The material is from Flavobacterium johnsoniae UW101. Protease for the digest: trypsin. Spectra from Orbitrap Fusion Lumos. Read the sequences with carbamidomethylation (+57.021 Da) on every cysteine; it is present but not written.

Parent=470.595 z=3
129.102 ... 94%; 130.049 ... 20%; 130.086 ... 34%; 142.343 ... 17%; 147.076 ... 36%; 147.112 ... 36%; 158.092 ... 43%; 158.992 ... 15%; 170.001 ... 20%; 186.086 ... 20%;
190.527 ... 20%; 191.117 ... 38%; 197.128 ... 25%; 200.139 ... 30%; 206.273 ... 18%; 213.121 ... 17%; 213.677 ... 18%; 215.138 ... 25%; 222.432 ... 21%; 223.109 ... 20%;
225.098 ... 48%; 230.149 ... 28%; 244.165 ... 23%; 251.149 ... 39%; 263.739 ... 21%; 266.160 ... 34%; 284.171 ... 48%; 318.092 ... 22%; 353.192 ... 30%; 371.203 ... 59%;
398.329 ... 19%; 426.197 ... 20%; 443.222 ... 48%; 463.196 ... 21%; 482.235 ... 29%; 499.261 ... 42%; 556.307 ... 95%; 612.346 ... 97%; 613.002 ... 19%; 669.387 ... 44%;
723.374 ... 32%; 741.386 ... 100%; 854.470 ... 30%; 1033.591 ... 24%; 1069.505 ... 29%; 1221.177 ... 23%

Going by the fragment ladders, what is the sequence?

At charge 3+, a precursor m/z of 470.595 gives a neutral mass of 1408.763 Da.

y series, C-terminal residue first, counted from water plus a proton (19.018):
y1 147.112: +128.094 = K
y2 284.171: +137.059 = H
y3 371.203: +87.032 = S
y4 499.261: +128.058 = Q
y5 612.346: +113.085 = L/I
y6 741.386: +129.040 = E
y7 854.470: +113.084 = L/I
Step from the last y ion to MH+: 555.30 = an unresolved gap

b ions in order from the N-terminus, measured from a proton (1.007):
b2 186.086: +185.079 = perhaps A + N, or G + Q (order unknown)
b4 443.222: +257.136 = perhaps A + W, or E + K, or R + T (order unknown)
b5 556.307: +113.085 = L/I
b6 669.387: +113.080 = L/I

These singly charged ions give only part of the sequence: <gap 185.079><gap 257.136>LLELQSHK. Any L could be I.

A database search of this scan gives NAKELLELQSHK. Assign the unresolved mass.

185.079: NA, 185.080 by calculation
257.136: KE, 257.138 by calculation
Total: 1408.767 Da calculated, 1408.763 Da from the precursor.

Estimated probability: 0.99
Peaks accounted for: [(129.102, "y1-H2O"), (130.086, "y1-NH3"), (147.112, "y1"), (158.092, "a2"), (186.086, "b2"), (200.139, "internal-AK"), (225.098, "internal-SH"), (266.160, "y2-H2O"), (284.171, "y2"), (353.192, "y3-H2O"), (371.203, "y3"), (426.197, "b4-NH3"), (443.222, "b4"), (482.235, "y4-NH3"), (499.261, "y4"), (556.307, "b5"), (612.346, "y5"), (669.387, "b6"), (723.374, "y6-H2O"), (741.386, "y6"), (854.470, "y7")]